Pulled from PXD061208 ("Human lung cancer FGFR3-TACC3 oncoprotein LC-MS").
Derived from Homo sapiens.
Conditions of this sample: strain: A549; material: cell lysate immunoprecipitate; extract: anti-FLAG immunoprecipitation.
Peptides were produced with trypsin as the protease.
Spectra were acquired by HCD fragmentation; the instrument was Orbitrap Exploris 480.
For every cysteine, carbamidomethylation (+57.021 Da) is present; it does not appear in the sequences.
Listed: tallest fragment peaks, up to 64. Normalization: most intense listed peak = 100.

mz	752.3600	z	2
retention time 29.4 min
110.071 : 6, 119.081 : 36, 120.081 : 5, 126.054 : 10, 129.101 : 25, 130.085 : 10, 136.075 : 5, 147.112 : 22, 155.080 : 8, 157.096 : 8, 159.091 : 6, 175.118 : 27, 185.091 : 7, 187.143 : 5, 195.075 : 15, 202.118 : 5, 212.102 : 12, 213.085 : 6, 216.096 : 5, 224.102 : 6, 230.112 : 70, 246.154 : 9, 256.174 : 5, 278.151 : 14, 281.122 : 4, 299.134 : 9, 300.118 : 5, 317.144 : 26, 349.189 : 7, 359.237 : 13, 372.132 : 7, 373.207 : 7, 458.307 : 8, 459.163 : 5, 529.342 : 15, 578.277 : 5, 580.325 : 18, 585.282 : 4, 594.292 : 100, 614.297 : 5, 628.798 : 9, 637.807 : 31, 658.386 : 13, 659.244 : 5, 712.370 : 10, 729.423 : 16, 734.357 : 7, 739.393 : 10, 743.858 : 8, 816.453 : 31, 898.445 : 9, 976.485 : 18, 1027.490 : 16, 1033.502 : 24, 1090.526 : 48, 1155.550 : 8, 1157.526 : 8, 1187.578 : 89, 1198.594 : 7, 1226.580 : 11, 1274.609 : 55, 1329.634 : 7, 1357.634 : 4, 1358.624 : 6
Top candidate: TQSPGGCSAEAVLAR, secure
Mods: only the fixed ones
Monoisotopic mass: 1502.7147 Da
Mass error: -6.2 ppm
Share of listed intensity explained: 67%
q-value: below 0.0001
Source protein: Protein HEXIM2 (HEXIM2, Q96MH2)
Position in protein: 74-88
Protein's organism: Homo sapiens
Precursor neutral mass: 1502.705 Da
Assigned peaks:
110.071 : 6 "unassigned", 119.081 : 36 "unassigned", 120.081 : 5 "unassigned", 126.054 : 10 "unassigned", 129.101 : 25 "unassigned", 130.085 : 10 "unassigned", 136.075 : 5 "unassigned", 147.112 : 22 "unassigned", 155.080 : 8 "PG internal", 157.096 : 8 "SP-CO internal", 159.091 : 6 "unassigned", 175.118 : 27 "y1", 185.091 : 7 "SP internal", 187.143 : 5 "unassigned", 195.075 : 15 "unassigned", 202.118 : 5 "a2", 212.102 : 12 "b2-H2O", 213.085 : 6 "b2-NH3", 216.096 : 5 "QS internal", 224.102 : 6 "unassigned", 230.112 : 70 "b2", 246.154 : 9 "y2", 256.174 : 5 "unassigned", 278.151 : 14 "unassigned", 281.122 : 4 "unassigned", 299.134 : 9 "b3-H2O", 300.118 : 5 "b3-NH3", 317.144 : 26 "b3", 349.189 : 7 "unassigned", 359.237 : 13 "y3", 372.132 : 7 "PGGC internal", 373.207 : 7 "unassigned", 458.307 : 8 "y4", 459.163 : 5 "PGGCS internal", 529.342 : 15 "y5", 578.277 : 5 "unassigned", 580.325 : 18 "unassigned", 585.282 : 4 "y12-H2O^2+", 594.292 : 100 "y12^2+", 614.297 : 5 "unassigned", 628.798 : 9 "y13-H2O^2+", 637.807 : 31 "y13^2+", 658.386 : 13 "y6", 659.244 : 5 "unassigned", 712.370 : 10 "unassigned", 729.423 : 16 "y7", 734.357 : 7 "unassigned", 739.393 : 10 "unassigned", 743.858 : 8 "unassigned", 816.453 : 31 "y8", 898.445 : 9 "unassigned", 976.485 : 18 "y9", 1027.490 : 16 "unassigned", 1033.502 : 24 "y10", 1090.526 : 48 "y11", 1155.550 : 8 "unassigned", 1157.526 : 8 "unassigned", 1187.578 : 89 "y12", 1198.594 : 7 "unassigned", 1226.580 : 11 "unassigned", 1274.609 : 55 "y13", 1329.634 : 7 "unassigned", 1357.634 : 4 "unassigned", 1358.624 : 6 "unassigned"